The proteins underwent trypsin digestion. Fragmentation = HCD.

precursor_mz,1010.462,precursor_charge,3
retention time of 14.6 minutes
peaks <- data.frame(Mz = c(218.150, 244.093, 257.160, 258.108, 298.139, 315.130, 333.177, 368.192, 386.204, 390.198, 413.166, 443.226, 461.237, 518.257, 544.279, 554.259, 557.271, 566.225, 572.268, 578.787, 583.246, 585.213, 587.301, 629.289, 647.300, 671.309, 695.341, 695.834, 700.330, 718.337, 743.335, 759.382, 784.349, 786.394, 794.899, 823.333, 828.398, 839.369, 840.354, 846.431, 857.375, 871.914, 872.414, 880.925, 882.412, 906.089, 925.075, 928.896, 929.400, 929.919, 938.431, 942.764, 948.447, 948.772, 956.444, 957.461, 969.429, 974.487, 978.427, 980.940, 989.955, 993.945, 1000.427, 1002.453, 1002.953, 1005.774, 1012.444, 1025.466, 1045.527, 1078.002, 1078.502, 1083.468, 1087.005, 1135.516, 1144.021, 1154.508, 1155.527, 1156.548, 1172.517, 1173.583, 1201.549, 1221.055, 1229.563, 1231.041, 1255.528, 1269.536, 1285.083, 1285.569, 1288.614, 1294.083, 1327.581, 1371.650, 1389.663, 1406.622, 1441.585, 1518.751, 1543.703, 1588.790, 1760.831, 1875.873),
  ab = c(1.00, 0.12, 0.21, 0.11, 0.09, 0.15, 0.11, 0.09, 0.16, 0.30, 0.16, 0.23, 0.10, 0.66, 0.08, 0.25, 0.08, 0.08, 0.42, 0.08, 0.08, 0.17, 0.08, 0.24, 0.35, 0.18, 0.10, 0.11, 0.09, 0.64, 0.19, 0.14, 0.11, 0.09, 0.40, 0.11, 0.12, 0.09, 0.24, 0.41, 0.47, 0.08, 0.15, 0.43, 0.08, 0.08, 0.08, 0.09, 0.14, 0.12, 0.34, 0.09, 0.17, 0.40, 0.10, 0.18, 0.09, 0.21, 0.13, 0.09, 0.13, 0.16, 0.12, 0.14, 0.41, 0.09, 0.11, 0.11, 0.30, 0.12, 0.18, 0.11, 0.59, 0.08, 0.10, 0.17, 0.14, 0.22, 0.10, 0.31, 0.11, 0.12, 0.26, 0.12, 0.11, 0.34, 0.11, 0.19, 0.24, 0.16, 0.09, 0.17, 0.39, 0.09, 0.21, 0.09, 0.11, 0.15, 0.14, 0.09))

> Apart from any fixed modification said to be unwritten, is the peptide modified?
Yes. Modification list: deamidation on N13.

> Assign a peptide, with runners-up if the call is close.
ADAGKEGNNPAEN(+0.98)GDAKTDQAQKAEGAGDAK
Confidence: confident
Also possible: none close

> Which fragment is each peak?
218.150 y2
518.257 y6
718.337 y8
1087.005 y22²⁺
857.375 b9
880.925 y18²⁺
572.268 b6
1002.953 y20²⁺
846.431 y9
794.899 y16²⁺
1389.663 y14
647.300 y7
938.431 y19²⁺
1269.536 b13
1173.583 y12
390.198 y4
1045.527 y11
1229.563 y25²⁺
554.259 b6-H2O
629.289 b7
840.354 b9-NH3
1288.614 y13
443.226 b5
974.487 y10
257.160 int QK
1441.585 b15
1285.569 y26-NH3²⁺
743.335 b8
1078.502 y22-H2O²⁺ M+1
957.461 y10-NH3
1154.508 b12
585.213 int PAEN(+0.98)GD
948.447 y29³⁺
1371.650 y14-H2O
386.204 int AGKE
413.166 int PAEN(+0.98)
993.945 y20-H2O²⁺
1294.083 y26²⁺
315.130 b4
1588.790 y16
872.414 y18-NH3²⁺
1760.831 y18
759.382 y15²⁺
929.400 b19²⁺ M+1
929.919 y19-NH3²⁺
1078.002 y22-H2O²⁺
1221.055 y25-NH3²⁺
244.093 int DQ
258.108 b3
1083.468 b22-H2O²⁺
1285.083 b26²⁺
1025.466 b11
333.177 y3
461.237 y5
1144.021 y23²⁺
695.341 y14²⁺
786.394 y16-NH3²⁺
928.896 b19²⁺
298.139 int PAE
839.369 b9-H2O
1406.622 b29²⁺
1875.873 y19
700.330 y8-H2O
587.301 y12²⁺
578.787 y12-NH3²⁺
871.914 y18-H2O²⁺
1135.516 y23-NH3²⁺